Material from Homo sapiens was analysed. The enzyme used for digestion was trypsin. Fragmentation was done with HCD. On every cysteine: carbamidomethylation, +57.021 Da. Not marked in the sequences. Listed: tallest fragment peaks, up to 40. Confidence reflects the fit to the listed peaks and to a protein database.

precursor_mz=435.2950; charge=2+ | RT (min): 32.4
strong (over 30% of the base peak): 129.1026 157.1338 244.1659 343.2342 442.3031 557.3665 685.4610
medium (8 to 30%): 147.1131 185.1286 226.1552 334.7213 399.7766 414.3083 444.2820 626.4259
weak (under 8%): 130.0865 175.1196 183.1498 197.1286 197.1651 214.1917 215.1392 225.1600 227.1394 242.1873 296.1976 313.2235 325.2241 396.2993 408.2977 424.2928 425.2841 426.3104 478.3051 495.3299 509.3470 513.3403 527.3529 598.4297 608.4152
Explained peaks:
m/z 147.1131: y1 +K
m/z 244.1659: y2 +P
m/z 343.2342: y3 +V
m/z 444.2820: y4 +T
m/z 557.3665: y5 +I
m/z 685.4610: y6 +K
m/z 399.7766: y7++ +I
m/z 185.1286: b2 +AI
m/z 313.2235: b3 +K
m/z 426.3104: b4 +I
m/z 527.3529: b5 +T
m/z 626.4259: b6 +V
m/z 129.1026: y1-H2O
m/z 130.0865: y1-NH3
m/z 226.1552: y2-H2O
m/z 227.1394: y2-NH3
m/z 325.2241: y3-H2O
m/z 334.7213: y6-NH3++
m/z 296.1976: b3-NH3
m/z 408.2977: b4-H2O
m/z 509.3470: b5-H2O
m/z 608.4152: b6-H2O
m/z 157.1338: a2
m/z 598.4297: a6
m/z 197.1286: int. VP
m/z 214.1917: int. IK-CO
m/z 215.1392: int. IT
m/z 242.1873: int. IK
m/z 442.3031: int. KITV
Putative peptide: AIKITVPK
Confidence: confident
Modifications: none | Theoretical neutral mass: 868.5746 Da | Error: +1.0 ppm | Matched intensity: 92% | Organism: Homo sapiens | Stretches of unproven order: none